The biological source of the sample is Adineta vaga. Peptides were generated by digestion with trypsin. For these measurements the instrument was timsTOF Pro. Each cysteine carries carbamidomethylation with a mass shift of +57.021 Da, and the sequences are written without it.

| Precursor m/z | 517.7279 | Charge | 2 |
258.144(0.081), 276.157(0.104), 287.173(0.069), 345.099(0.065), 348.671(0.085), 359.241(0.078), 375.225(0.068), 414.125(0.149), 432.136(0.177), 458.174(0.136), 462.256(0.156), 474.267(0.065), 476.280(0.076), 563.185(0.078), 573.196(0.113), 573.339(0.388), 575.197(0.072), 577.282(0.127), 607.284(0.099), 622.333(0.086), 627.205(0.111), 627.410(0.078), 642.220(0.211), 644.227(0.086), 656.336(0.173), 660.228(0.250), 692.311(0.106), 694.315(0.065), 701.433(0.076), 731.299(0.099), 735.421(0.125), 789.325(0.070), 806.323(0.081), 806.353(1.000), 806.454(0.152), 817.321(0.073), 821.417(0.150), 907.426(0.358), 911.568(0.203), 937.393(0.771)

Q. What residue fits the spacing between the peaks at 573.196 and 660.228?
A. The step is 87.032; serine (S) has residue mass 87.032 and matches it.

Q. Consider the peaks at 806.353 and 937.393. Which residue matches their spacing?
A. The gap amounts to 131.040; the matching residue is methionine (M) at residue mass 131.040.

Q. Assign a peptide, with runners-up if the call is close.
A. PMNDDSVEK
Match confidence: very high

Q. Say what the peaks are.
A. 258.14 is y2-H2O, 276.16 is y2, 375.23 is y3, 432.14 is int NDDS, 458.17 is b4, 462.26 is y4, 573.20 is b5, 577.28 is y5, 642.22 is b6-H2O, 660.23 is b6, 692.31 is y6, 789.33 is y7-NH3, 806.35 is y7, 937.39 is y8